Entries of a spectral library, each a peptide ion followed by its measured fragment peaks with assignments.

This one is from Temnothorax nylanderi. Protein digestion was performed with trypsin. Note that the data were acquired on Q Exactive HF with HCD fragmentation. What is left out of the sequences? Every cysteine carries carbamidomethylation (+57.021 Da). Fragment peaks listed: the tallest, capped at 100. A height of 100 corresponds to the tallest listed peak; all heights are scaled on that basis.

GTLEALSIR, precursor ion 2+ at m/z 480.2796
101.006   5
102.055   5 [imm(E)]
110.072   12
113.071   7
113.096   11
115.022   27
115.088   4
118.998   4
120.081   54
123.989   6
127.087   17
129.103   19
130.087   7
131.082   22 [a2]
133.524   4
134.027   6
136.076   10
137.060   5
141.066   12 [b2-H2O]
143.016   5
144.048   21
147.113   12
156.459   4
158.094   5 [y1-NH3]
159.076   19 [b2]
160.043   26
173.093   5
173.129   6 [int(LS-CO)]
175.119   28 [y1]
176.020   12
178.053   61
183.149   5
187.145   9 [int(TL-CO)]
192.014   7
201.124   12 [int(LS)]
203.021   5
210.025   38
212.022   5
215.139   24 [int(TL)]
220.927   4
221.031   6
226.118   6
226.156   5
228.256   14
232.059   5
243.135   16 [int(LE)]
254.149   25 [b3-H2O]
256.060   8
256.131   6
260.195   5
262.058   4
265.960   4
269.069   5
270.076   6
271.179   5 [y2-NH3]
278.053   6
282.076   16
288.204   11 [y2]
310.172   4
314.172   8 [int(LEA)]
336.068   5
336.926   9
354.098   4
354.936   13
358.210   5 [y3-NH3]
375.236   28 [y3]
383.193   6 [b4-H2O]
401.203   7 [b4]
471.281   7
472.278   9
488.318   38 [y4]
545.357   4
546.374   5
559.357   100 [y5]
597.142   4
658.447   6
670.389   14 [y6-H2O]
688.400   92 [y6]
801.485   34 [y7]
936.485   6
Reliability: 99%

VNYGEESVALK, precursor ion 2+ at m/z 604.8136
127.087   7
129.103   13 [y1-H2O]
130.086   6 [y1-NH3]
136.076   49 [imm(Y)]
142.032   4
143.119   12
144.048   6
145.061   5
147.113   17 [y1]
157.098   4
159.076   4
160.042   25
169.097   20
175.120   4
176.020   9
178.054   83
178.073   4
183.149   100
183.170   6
185.093   5
186.124   11 [a2]
187.073   5
187.108   4
192.015   4
197.092   20 [b2-NH3]
204.139   4
210.026   23
211.144   68
214.119   50 [b2]
223.109   4
224.103   20
225.161   8
228.172   6
228.246   7
228.277   12
232.093   6
242.115   11
249.160   5
250.119   16
251.103   29
253.156   9
258.146   5 [int(SVA)]
260.042   6
260.197   10 [y2]
261.971   4
263.140   8
278.052   5
278.113   7
280.168   9
290.115   7
294.031   5
298.176   10
299.136   5
311.136   8
319.163   4
325.152   5
327.204   9
329.146   9
331.234   16 [y3]
337.190   4
350.137   13 [int(YGE)]
355.197   4
358.173   4
367.164   8
374.211   17
376.193   4
377.142   16
394.038   4
395.156   22
396.223   6
414.238   9
416.217   7
417.170   6
424.221   11
430.303   7 [y4]
442.231   21
443.228   8
446.206   4
461.242   23
463.219   20
474.200   10
479.250   4
492.209   12
500.245   7
517.336   13 [y5]
518.257   7
532.278   5
542.265   4
559.292   7
560.271   9
569.271   7
577.296   13
587.284   36
646.376   14 [y6]
775.423   11 [y7]
814.432   4 [y8-H2O]
832.446   46 [y8]
995.507   36 [y9]
1092.536   6
1109.547   11 [y10]
Reliability: 99%

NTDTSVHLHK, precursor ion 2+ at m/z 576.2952
129.103   6 [y1-H2O]
130.087   3 [y1-NH3]
143.082   5
145.752   3
147.113   5 [y1]
160.044   6
171.077   9
178.053   100
178.073   4
188.103   12 [a2]
189.256   2
210.026   7
216.099   11 [b2]
217.081   3
220.927   3
221.086   5
228.272   14
239.095   6
250.988   3
251.151   5
266.161   3 [y2-H2O]
281.051   3
284.174   7 [y2]
285.010   4
294.061   2
313.115   4 [b3-H2O]
355.070   14
397.255   4 [y3]
398.952   3
411.237   3 [y7^2+]
415.036   4
534.315   5 [y4]
538.297   3
540.246   4
568.295   3
653.326   5
720.414   7 [y6]
821.468   10 [y7]
936.492   11 [y8]
1178.246   3
Reliability: 99%

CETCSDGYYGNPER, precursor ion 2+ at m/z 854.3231
160.043   5
175.120   3 [y1]
178.037   1
178.053   100
180.048   10
194.030   2
199.072   3
203.021   3
210.026   23
212.022   6
227.048   3
228.245   2
228.266   8
260.042   4
262.057   2
262.087   6 [a2]
264.050   3
290.082   10 [b2]
373.117   3 [b3-H2O]
385.198   2
391.131   5 [b3]
398.062   2
400.052   2
401.215   7 [y3]
415.059   2
416.051   2
430.049   3
432.046   2
498.220   1
515.257   2 [y4]
572.279   5 [y5]
735.339   5 [y6]
933.470   3
955.431   9 [y8]
1070.449   4 [y9]
1071.476   2
1157.468   9 [y10]
1158.487   6
1178.341   2
1317.531   6 [y11]
1418.565   8 [y12]
Reliability: 99%

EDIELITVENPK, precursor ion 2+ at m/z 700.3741
147.113   15 [y1]
155.081   6
158.093   5
159.093   8
160.043   19
173.092   8
175.119   12
176.021   9
176.103   7
178.053   100
180.050   5
197.129   6
199.181   10
201.125   11
210.026   89
215.140   17
217.082   6 [a2]
226.156   6 [y2-H2O]
227.066   5 [b2-H2O]
228.254   42
228.285   15
243.107   6
243.135   14
244.165   23 [y2]
245.077   42 [b2]
262.058   7
262.140   10
263.139   5
283.144   5
287.136   7
294.086   5
294.147   8
299.024   5
311.138   10
312.157   9
322.140   17
340.150   12 [b3-H2O]
358.162   14 [b3]
358.209   10 [y3]
452.213   5
469.196   14 [b4-H2O]
487.197   6 [b4]
487.256   8 [y4]
557.295   6
575.295   5
586.322   8 [y5]
587.311   6
686.357   5
687.368   39 [y6]
774.409   13
785.479   6
800.455   26 [y7]
912.451   9
913.534   17 [y8]
914.534   18 [y8 isotope]
1042.576   12 [y9]
1043.585   17
1114.619   24
1174.537   10
1178.453   5
Reliability: 99%